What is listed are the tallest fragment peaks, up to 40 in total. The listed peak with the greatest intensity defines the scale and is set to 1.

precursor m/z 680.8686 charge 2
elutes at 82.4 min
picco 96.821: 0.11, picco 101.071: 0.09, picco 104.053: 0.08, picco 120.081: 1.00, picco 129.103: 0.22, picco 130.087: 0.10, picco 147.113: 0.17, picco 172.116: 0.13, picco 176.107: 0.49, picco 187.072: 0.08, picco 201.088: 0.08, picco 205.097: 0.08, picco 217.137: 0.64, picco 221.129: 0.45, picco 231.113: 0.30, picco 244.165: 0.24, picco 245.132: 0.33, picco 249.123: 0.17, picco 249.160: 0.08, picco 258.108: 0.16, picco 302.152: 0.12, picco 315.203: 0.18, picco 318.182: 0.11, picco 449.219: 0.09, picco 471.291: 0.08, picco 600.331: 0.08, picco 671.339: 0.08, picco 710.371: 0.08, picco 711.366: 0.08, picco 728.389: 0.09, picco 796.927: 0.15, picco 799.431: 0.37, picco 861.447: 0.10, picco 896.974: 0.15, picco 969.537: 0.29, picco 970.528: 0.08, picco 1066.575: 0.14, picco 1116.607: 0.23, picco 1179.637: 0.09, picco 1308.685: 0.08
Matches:
1. MLFGLAQEGVAPK: 99%
Elemental formula: C62H101N15O17S
Monoisotopic mass: 1359.7221 Da
Error: +0.4 ppm
Explained intensity: 63%
Backbone bonds with an ion: 10 of 12
Measured neutral mass: 1359.723 Da
Order not fixed by the main ion series: M1-L2, G9-V10
Fragment ions:
ion	m/z
y1	147.113
y2	244.165
y3	315.203
y5	471.291
y6	600.331
y7	728.389
y8	799.431
y10	969.537
y11	1116.607
b2	245.132
b4	449.219
y1-H2O	129.103
y1-NH3	130.087
y7-NH3	711.366
a2	217.137
internal-EG	187.072
internal-FG	205.097
internal-QE	258.108
internal-LFG	318.182
Q immonium	101.071
M immonium	104.053
F immonium	120.081

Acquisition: The analysed material came from Escherichia coli. Experimental condition: strain: K-12; material: cell pellet; medium: M9 minimal medium with glucose. Cleavage enzyme: trypsin. Acquired on Q Exactive Plus with HCD.